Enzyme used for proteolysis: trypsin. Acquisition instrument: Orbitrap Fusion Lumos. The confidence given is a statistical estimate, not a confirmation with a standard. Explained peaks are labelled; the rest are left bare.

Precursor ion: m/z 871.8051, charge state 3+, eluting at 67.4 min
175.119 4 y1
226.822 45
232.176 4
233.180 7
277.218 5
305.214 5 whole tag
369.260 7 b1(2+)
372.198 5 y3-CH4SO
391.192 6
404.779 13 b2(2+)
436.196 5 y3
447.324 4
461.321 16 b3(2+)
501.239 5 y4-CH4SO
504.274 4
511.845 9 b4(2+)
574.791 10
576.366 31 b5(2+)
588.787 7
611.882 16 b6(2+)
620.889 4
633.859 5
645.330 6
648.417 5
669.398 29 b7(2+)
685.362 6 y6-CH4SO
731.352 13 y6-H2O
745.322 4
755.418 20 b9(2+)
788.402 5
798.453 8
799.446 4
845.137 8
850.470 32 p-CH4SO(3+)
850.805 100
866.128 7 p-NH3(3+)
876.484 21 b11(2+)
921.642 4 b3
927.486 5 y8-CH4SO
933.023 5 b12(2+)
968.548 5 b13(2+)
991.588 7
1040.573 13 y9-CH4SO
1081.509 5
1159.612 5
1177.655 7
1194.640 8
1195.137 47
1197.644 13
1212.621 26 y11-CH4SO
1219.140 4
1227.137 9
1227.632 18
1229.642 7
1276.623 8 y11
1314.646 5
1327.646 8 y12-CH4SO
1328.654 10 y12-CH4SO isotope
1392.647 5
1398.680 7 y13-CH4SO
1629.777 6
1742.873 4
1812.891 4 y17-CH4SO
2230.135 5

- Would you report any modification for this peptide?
  Yes, the peptide carries a TMTpro tag on the N-terminus, a TMTpro tag on K1, deamidation on N7 and oxidation on M17.

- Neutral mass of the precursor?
  Evaluating 3 × (m/z − 1.00728) gives 2612.393 Da.

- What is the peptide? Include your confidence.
  [TMTpro]-K[TMTpro]ALTEAN[Deamidated]GDIELAIENM[Oxidation]R
Confidence: 0.99

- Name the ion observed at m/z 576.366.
  That's b5(2+) at m/z 576.366, in other words the first 5 residues (KALTE), charge 2+.

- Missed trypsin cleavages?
  The missed-cleavage count is 1, with no cut after K1.

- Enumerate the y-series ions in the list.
  y1, y3 and y11.

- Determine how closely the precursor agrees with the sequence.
  Calc. m/z 871.8065, error -1.6 ppm.